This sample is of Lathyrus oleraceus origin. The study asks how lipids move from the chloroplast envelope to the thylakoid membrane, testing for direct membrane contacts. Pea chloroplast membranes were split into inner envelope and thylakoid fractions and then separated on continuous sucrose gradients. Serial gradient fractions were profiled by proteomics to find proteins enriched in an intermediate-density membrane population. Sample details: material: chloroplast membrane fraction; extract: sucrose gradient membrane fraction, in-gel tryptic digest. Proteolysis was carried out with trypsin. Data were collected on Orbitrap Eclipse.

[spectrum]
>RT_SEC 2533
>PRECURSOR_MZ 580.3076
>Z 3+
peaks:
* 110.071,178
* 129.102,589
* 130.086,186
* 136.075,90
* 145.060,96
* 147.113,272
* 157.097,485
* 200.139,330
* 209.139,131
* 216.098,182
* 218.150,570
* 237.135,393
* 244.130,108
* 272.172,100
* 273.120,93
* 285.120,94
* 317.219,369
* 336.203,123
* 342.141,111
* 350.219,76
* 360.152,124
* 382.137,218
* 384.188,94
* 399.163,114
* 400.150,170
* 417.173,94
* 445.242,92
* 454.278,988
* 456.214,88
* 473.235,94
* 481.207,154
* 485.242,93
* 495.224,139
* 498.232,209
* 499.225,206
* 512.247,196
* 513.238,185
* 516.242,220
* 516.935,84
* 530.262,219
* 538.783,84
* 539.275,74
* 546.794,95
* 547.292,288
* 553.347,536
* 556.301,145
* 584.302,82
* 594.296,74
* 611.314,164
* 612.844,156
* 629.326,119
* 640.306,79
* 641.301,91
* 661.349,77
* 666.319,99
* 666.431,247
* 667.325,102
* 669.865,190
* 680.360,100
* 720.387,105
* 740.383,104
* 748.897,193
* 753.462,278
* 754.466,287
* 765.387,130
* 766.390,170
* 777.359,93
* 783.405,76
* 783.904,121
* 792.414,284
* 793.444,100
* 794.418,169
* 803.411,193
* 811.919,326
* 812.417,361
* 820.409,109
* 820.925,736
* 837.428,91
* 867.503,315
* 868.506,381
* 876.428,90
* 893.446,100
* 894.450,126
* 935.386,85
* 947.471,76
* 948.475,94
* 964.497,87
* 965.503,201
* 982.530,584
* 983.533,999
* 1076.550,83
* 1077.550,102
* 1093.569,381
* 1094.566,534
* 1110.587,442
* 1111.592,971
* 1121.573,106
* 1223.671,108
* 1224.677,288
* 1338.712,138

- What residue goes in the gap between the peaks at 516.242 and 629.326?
  Gap: 113.084 | Match: leucine or isoleucine (L/I) | Residue mass: 113.084

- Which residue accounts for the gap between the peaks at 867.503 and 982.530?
  A difference of 115.027 is observed; it matches aspartate (D), residue mass 115.027.

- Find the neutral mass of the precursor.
  In daltons, 1737.901, from (m/z − 1.00728) × 3.

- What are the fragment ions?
  * 147.113 = y1 +K
* 218.150 = y2 +A
* 317.219 = y3 +V
* 454.278 = y4 +H
* 553.347 = y5 +V
* 666.431 = y6 +L
* 753.462 = y7 +S
* 867.503 = y8 +N
* 982.530 = y9 +D
* 1110.587 = y10 +Q
* 1223.671 = y11 +I
* 157.097 = b2 +VG
* 244.130 = b3 +S
* 516.242 = b6 +GTN
* 629.326 = b7 +I
* 130.086 = y1-NH3
* 200.139 = y2-H2O
* 965.503 = y9-NH3
* 1093.569 = y10-NH3
* 546.794 = y10-H2O(2+)
* 783.405 = y15-NH3(2+)
* 384.188 = b5-H2O
* 498.232 = b6-H2O
* 611.314 = b7-H2O
* 129.102 = a2
* 273.120 = int(GTN)
* 336.203 = int(VHV)
* 350.219 = int(LVH)
* 360.152 = int(SGTN)
* 110.071 = imm(H)
* 783.904 = y15-NH3(2+) 13C

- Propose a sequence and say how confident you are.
  VGSGTNIQDNSLVHVAK
Estimated confidence: 99%

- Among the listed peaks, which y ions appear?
  y1, y2, y3, y4, y5, y6, y7, y8, y9, y10 and y11.

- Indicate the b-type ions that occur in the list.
  b2, b3, b6 and b7.